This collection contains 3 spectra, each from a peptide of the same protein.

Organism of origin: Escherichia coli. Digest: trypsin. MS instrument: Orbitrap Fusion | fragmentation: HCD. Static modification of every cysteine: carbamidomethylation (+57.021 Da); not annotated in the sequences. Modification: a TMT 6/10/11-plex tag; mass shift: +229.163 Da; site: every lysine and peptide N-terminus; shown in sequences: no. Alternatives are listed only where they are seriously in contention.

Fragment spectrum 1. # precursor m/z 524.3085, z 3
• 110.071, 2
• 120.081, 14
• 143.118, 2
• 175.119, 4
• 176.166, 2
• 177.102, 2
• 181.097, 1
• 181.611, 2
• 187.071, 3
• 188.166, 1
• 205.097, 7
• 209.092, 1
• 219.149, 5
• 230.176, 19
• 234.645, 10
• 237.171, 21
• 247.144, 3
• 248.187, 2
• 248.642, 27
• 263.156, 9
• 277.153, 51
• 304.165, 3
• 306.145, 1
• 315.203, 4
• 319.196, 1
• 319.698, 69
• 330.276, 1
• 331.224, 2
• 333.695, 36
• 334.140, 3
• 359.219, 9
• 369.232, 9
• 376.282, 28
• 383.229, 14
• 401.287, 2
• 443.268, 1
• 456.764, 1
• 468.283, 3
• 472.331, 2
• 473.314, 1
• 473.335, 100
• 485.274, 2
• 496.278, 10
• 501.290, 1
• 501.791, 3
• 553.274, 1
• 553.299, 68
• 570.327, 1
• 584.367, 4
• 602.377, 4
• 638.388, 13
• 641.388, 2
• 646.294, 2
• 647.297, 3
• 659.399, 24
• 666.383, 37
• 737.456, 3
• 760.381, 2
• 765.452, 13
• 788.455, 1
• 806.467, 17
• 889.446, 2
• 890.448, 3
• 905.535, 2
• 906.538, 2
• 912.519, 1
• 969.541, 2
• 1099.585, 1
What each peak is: 110.071: imm H | 120.081: imm F | 177.102: FG-28 internal | 187.071: GE internal | 205.097: FG internal | 219.149: VF-28 internal | 237.171: y2^2+ | 247.144: VF internal | 248.642: b2^2+ | 277.153: b3^2+ | 331.224: a1 | 333.695: b4^2+ | 359.219: b1 | 376.282: y1 | 383.229: b5^2+ | 456.764: b6^2+ | 468.283: a2 | 473.335: y2 | 485.274: b7^2+ | 496.278: b2 | 553.299: b3 | 584.367: y3-18 | 602.377: y3 | 638.388: a4 | 641.388: y4-18 | 659.399: y4 | 666.383: b4 | 737.456: a5 | 765.452: b5 | 788.455: y5-18 | 806.467: y5 | 905.535: y6 | 906.538: y6 isotope | 912.519: b6 | 969.541: b7
ID: EHGIVFGEPK
Certainty: confident

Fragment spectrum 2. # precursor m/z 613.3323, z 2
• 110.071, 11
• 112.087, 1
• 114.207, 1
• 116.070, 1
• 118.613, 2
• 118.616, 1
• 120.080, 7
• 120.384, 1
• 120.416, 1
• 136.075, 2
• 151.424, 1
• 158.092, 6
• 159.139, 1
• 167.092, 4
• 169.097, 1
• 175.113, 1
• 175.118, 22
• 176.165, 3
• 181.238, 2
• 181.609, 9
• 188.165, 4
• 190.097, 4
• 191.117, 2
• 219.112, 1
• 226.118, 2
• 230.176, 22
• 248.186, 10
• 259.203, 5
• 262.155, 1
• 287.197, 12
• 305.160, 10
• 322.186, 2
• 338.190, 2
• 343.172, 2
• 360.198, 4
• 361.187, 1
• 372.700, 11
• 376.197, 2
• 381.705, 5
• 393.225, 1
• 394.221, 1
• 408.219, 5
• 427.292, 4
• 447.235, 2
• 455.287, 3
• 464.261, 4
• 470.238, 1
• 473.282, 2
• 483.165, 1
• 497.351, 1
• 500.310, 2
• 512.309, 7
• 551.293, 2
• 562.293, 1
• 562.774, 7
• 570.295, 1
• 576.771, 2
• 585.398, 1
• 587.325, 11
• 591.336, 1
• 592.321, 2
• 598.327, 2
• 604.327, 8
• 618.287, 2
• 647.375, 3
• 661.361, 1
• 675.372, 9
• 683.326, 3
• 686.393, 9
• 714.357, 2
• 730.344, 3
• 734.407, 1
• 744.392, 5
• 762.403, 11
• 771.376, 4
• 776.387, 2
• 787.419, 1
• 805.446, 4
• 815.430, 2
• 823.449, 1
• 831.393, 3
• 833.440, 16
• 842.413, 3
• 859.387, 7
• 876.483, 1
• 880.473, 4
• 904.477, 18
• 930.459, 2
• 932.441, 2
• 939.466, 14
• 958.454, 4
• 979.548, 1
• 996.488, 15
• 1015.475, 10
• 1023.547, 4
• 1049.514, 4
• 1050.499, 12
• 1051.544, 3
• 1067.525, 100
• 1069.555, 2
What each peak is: 112.087: imm R-17 | 120.080: imm F | 136.075: imm Y | 158.092: y1-17 | 175.118: y1 | 226.118: PAG internal | 287.197: b1 | 305.160: y2-17 | 322.186: y2 | 376.197: y3-17 | 393.225: y3 | 427.292: a3 | 447.235: y4-17 | 455.287: b3 | 464.261: y4 | 470.238: y9^2+ | 512.309: b4 | 551.293: y5 | 604.327: precursor-18^2+ | 647.375: a5 | 675.372: b5 | 714.357: y6 | 734.407: a6 | 744.392: b6-18 | 762.403: b6 | 771.376: y7 | 805.446: a7 | 815.430: b7-18 | 833.440: b7 | 842.413: y8 | 876.483: a8 | 904.477: b8 | 939.466: y9 | 1023.547: a9 | 1051.544: b9
ID: GPAGYSAAFR
Certainty: confident

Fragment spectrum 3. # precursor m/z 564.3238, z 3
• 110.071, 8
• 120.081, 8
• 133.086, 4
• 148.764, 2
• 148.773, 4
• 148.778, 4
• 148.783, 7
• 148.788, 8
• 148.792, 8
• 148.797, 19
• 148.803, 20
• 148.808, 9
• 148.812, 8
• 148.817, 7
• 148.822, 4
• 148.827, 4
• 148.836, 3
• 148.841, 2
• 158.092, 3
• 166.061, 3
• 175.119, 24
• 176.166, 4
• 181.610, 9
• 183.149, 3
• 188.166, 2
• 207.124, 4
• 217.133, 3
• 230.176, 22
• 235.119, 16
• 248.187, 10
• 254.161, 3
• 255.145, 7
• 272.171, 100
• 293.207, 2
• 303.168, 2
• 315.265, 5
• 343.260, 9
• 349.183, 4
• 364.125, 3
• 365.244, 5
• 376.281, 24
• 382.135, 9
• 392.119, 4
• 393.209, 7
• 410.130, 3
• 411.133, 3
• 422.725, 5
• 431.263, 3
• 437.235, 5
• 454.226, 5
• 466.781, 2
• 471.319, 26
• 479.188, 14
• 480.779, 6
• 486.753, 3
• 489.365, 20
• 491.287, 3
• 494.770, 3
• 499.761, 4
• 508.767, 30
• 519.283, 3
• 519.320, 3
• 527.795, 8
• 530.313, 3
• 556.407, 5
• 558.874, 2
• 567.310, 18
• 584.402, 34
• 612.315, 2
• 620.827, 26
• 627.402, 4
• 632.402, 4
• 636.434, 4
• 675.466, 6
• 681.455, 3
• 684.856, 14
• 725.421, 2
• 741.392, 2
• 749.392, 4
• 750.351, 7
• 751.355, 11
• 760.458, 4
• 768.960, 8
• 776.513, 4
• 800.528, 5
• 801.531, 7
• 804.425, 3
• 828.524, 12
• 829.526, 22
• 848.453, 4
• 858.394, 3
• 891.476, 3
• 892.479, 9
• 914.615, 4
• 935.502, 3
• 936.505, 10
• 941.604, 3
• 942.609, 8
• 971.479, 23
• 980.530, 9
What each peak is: 110.071: imm H | 120.081: imm F | 158.092: y1-17 | 175.119: y1 | 254.161: y2-18 | 255.145: y2-17 | 272.171: y2 | 315.265: a1 | 343.260: b1 | 364.125: HED-18 internal | 382.135: HED internal | 471.319: b2 | 479.188: PHED internal | 556.407: a3 | 584.402: b3 | 681.455: b4 | 750.351: y6 | 800.528: a5 | 828.524: b5 | 941.604: b6
ID: IQLPFIPHEDPR
Certainty: confident

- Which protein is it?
  Dihydrolipoyl dehydrogenase (lpdA, P0A9P2).

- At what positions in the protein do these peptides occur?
  GPAGYSAAFR (15-24), EHGIVFGEPK (71-80), IQLPFIPHEDPR (150-161).

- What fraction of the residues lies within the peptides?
  The coverage comes to 32 of 474 residues, or 7%.